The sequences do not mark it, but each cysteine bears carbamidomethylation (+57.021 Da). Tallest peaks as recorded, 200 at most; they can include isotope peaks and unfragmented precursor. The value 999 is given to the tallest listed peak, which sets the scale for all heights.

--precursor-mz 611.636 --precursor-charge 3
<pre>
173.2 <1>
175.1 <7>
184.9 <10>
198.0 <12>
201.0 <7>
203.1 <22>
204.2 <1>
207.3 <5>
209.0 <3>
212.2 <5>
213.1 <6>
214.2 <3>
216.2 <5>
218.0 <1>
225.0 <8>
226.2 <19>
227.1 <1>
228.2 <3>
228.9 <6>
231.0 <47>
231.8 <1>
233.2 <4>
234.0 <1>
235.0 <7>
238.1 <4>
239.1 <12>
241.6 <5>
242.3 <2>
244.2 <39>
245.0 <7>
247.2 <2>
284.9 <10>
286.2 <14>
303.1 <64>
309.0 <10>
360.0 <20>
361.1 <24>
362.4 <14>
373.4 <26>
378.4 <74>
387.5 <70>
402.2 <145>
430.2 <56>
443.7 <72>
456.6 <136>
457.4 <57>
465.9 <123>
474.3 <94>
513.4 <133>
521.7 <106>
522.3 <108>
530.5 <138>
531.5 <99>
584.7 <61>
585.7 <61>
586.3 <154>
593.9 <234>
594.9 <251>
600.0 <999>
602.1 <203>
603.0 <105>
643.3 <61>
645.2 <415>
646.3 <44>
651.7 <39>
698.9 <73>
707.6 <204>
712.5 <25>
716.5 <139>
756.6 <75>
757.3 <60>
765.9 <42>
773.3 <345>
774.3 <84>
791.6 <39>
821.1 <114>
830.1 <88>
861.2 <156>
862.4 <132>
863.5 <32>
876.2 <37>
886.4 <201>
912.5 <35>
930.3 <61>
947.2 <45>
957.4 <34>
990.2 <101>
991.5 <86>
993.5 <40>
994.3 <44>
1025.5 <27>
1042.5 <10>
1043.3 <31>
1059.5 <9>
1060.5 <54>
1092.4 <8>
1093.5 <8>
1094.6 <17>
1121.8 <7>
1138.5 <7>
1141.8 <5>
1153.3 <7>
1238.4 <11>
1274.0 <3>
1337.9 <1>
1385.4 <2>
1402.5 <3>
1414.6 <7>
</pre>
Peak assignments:
303.1	y2
402.2	y3
443.7	y7++
474.3	b8++
594.9	b10++
645.2	y5
646.3	y5 13C
707.6	b12-H2O++ or b12-NH3++
716.5	b12++
765.9	b13++
773.3	y6
774.3	y6 13C
821.1	b14-H2O++
830.1	b14++
876.2	b7
886.4	y7
957.4	y8
1060.5	b9
Peptide call: QKQM[Oxidation]ENTALQNEVQR (very high, 99%)
Modifications: oxidation on M4 | Calculated monoisotopic mass: 1831.8847 Da | Share of listed intensity explained: 35% | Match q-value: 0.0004 | Neutral mass: 1831.886 Da

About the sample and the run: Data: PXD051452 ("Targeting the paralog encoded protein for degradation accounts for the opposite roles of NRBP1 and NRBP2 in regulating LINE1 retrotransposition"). Species sampled: Homo sapiens. Experimental condition: strain: MCF-7; material: cells; extract: immunoprecipitate, in-gel trypsin digest. Cleavage enzyme: trypsin. The fragment scans are low resolution (about ±0.5 m/z).